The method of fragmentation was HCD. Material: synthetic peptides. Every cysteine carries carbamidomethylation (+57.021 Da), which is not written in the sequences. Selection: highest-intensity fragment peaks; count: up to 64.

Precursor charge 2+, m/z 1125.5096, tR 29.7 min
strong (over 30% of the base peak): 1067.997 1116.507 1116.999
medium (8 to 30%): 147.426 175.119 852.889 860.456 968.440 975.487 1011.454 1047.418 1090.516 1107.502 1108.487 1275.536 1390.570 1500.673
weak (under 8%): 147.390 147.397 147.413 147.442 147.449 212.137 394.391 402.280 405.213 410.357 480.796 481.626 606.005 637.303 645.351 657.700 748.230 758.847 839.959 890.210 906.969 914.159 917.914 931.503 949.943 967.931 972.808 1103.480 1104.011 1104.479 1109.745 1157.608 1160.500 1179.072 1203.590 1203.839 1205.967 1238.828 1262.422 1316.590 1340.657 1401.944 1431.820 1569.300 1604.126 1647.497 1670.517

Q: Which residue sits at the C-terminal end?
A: Arginine, R.

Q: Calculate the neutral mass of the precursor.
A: By the relation M = (m/z − 1.00728) × 2, M is 2249.005 Da.

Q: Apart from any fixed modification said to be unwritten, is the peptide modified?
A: No modification to report.

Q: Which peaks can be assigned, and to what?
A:
y1: 175.119
y3: 402.280
y14²⁺: 852.889
y7: 860.456
y16²⁺: 967.931
y16²⁺ M+1: 968.440
y8: 975.487
y17²⁺: 1011.454
b9: 1047.418
y18²⁺: 1067.997
y9: 1090.516
precursor-H2O²⁺: 1116.507
precursor-NH3²⁺: 1116.999
b10: 1160.500
y10: 1203.590
b11: 1275.536
y11: 1340.657
b12: 1390.570
y12: 1500.673

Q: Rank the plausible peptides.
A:
1. DISTEGFCHLDDQNSEVKR 99%

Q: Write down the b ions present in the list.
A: b9, b10, b11 and b12.

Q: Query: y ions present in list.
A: y1, y3, y7, y8, y9, y10, y11, y12, y14, y16, y17 and y18.

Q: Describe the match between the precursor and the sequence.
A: That is an error of +1.2 ppm, since the calculated m/z is 1125.5082.